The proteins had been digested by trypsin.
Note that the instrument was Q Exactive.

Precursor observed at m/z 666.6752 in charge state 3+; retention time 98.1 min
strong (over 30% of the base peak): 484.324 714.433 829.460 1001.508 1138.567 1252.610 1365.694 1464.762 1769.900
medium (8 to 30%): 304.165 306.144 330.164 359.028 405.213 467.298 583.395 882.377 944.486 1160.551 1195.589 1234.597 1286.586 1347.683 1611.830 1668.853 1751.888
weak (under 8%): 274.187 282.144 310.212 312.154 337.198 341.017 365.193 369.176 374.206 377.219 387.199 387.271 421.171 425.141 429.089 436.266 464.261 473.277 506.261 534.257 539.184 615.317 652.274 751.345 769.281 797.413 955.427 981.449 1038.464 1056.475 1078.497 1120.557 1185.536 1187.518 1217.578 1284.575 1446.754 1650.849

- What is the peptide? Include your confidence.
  {"DITGFVLGGHGDDMVPLVR": "99%"}

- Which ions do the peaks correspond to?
  274.187 (y2); 304.165 (int. GFV); 306.144 (int. TGF); 310.212 (int. VPL); 312.154 (b3-H2O); 330.164 (b3); 365.193 (int. LGGH); 369.176 (b4-H2O); 387.271 (y3); 405.213 (int. TGFV); 425.141 (int. HGDD); 467.298 (y4-NH3); 484.324 (y4); 506.261 (a5); 534.257 (b5); 583.395 (y5); 615.317 (b6-H2O); 714.433 (y6); 797.413 (y15-H2O(2+)); 829.460 (y7); 944.486 (y8); 1001.508 (y9); 1120.557 (y10-H2O); 1138.567 (y10); 1195.589 (y11); 1234.597 (y12-H2O); 1252.610 (y12); 1284.575 (b13); 1347.683 (y13-H2O); 1365.694 (y13); 1446.754 (y14-H2O); 1464.762 (y14); 1611.830 (y15); 1650.849 (y16-H2O); 1668.853 (y16); 1751.888 (y17-H2O); 1769.900 (y17)

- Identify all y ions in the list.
  y2, y3, y4, y5, y6, y7, y8, y9, y10, y11, y12, y13, y14, y15, y16 and y17.

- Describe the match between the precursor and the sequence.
  From the calculated m/z, 666.6753, an error of -0.1 ppm follows.

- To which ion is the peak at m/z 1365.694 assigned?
  m/z 1365.694 is due to y13, that is, the last 13 residues (LGGHGDDMVPLVR), charge 1+.

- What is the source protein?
  Malate dehydrogenase (mdh, A0A0B6AL51), residues 171 to 189.